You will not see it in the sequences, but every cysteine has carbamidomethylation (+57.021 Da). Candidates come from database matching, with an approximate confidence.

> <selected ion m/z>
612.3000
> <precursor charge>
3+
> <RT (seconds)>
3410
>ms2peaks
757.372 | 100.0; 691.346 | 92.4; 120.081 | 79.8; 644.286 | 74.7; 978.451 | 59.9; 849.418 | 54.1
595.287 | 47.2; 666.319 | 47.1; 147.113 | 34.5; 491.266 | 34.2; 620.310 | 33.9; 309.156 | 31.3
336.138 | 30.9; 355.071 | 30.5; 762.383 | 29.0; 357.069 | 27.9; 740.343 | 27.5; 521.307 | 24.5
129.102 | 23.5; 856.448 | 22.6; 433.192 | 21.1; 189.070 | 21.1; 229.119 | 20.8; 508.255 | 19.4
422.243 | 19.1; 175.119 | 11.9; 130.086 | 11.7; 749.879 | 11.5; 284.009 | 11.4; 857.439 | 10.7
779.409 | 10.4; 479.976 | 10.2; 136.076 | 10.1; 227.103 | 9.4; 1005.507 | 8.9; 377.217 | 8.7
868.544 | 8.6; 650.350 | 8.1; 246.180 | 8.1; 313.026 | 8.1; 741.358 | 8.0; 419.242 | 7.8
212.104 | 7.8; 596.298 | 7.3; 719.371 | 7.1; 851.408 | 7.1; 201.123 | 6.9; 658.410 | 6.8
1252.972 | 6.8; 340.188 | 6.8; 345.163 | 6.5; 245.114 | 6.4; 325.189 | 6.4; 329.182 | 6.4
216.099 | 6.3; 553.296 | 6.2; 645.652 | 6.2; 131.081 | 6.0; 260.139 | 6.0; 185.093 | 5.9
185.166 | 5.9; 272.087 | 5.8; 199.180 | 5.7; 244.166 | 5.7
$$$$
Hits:
1) MGFPPNIVESAAENMVK with an M+1 precursor (fairly confident)
Modified residues: none | Molecular formula: C80H128N20O25S2 | Theoretical neutral mass: 1832.8801 Da | Explained intensity: 70% | Backbone bonds with an ion: 14 of 16 | From protein: Succinate--CoA ligase [ADP-forming] subunit beta, mitochondrial (SUCLA2, Q9P2R7) | Neutral mass: 1833.878 Da (M+1 peak) | Order not shown by the fragments: M1-G2, P5-N6
Fragment ions:
  147.113 y1
  246.180 y2
  377.217 y3
  491.266 y4
  620.310 y5
  691.346 y6
  762.383 y7
  849.418 y8
  978.451 y9
  749.879 y14 2+
  189.070 b2
  336.138 b3
  433.192 b4
  644.286 b6
  757.372 b7
  856.448 b8
  129.102 y1-H2O
  130.086 y1-NH3
  740.343 b7-NH3
  201.123 int. VE-CO
  212.104 int. PN
  229.119 int. VE
  309.156 int. PPN
  325.189 int. PNI
  345.163 int. NMV
  422.243 int. PPNI
  521.307 int. PPNIV
  553.296 int. PNIVE
  650.350 int. PPNIVE
  120.081 F immonium

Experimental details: Derived from Homo sapiens. The protease here was trypsin. Dissociation method: HCD.